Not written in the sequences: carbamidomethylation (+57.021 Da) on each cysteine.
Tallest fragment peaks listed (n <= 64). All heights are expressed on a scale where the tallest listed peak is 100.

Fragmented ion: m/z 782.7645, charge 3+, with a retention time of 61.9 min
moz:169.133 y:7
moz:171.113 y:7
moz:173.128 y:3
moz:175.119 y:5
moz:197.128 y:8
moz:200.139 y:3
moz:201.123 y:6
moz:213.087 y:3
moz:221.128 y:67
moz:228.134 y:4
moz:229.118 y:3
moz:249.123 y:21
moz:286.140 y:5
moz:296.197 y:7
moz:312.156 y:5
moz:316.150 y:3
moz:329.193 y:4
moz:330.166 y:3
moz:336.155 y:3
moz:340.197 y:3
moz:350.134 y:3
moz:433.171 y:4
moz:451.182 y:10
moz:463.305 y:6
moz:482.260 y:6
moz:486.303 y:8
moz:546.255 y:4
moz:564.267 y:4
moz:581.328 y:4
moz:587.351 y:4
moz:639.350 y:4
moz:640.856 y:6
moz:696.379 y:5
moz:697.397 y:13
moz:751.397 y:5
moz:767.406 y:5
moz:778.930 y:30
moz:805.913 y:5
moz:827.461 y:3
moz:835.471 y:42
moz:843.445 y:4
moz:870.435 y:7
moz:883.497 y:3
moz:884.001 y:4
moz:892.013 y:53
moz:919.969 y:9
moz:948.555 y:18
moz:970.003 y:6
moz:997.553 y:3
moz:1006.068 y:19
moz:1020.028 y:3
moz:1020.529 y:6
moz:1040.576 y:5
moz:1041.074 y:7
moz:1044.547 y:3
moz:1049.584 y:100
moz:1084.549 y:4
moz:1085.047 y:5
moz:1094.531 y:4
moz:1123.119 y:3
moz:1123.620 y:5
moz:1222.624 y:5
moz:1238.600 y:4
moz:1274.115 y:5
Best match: TFSDILLYIQRTKQLYSTR
Confidence in the match: very high
Modifications: none
Precursor error: -1.1 ppm
Bonds covered: 12 of 18
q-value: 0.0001
Fragment annotation: y(1) at 175.119 | int. DI-28 at 201.123 | a(2) at 221.128 | int. DI at 229.118 | b(2) at 249.123 | int. SDI at 316.150 | b(3) at 336.155 | int. FSD at 350.134 | b(4)-18 at 433.171 | b(4) at 451.182 | b(5)-18 at 546.255 | b(5) at 564.267 | y(5) at 639.350 | y(10)^2 at 640.856 | y(11)^2 at 697.397 | y(6) at 767.406 | y(12)^2 at 778.930 | y(13)^2 at 835.471 | y(14)-17^2 at 883.497 | y(14)-17^2+i at 884.001 | y(14)^2 at 892.013 | y(15)^2 at 948.555 | y(16)-17^2 at 997.553 | y(16)^2 at 1006.068 | y(17)-18^2 at 1040.576 | y(17)-17^2 at 1041.074 | y(17)^2 at 1049.584 | y(18)^2 at 1123.119 | y(18)^2+i at 1123.620

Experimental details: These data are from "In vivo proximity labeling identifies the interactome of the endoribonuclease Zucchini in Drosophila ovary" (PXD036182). The sample was obtained from Drosophila melanogaster. Experimental condition: material: ovary; genotype: transgenic Zucchini-TurboID; treatment: bait: Zucchini-TurboID; extract: streptavidin-enriched biotinylated peptides. The proteins had been digested by trypsin. Acquisition: HCD on Orbitrap Eclipse.